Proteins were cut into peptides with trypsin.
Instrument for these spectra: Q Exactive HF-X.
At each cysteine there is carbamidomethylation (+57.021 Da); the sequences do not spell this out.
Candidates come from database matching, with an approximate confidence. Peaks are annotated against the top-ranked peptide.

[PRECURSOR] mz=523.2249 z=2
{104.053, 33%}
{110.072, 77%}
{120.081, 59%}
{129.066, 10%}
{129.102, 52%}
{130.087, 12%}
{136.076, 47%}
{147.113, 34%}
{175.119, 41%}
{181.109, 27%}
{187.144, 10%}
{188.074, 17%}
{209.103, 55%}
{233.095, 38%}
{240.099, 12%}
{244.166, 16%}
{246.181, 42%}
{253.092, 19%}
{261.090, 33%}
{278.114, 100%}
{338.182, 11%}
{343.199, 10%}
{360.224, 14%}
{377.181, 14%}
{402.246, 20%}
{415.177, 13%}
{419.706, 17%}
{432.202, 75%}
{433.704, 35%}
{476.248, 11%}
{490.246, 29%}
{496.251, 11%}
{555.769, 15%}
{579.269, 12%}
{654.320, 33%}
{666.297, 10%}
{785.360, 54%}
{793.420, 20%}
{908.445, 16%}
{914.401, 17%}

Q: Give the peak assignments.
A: imm M 104.053 | imm Y 136.076 | y1 175.119 | a2 233.095 | b2 261.090 | y4 496.251 | y6 654.320 | y7 785.360 | y8 914.401

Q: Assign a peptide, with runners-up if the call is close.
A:
1. MEMGTYASR (99%)

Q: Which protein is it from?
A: isocitrate dehydrogenase (NAD(+)) (DPMN_106364, A0A9D4K4U7, Dreissena polymorpha), residues 33 to 41.

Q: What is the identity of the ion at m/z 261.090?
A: At m/z 261.090 the ion is b2, which denotes the first 2 residues (ME), charge 1+.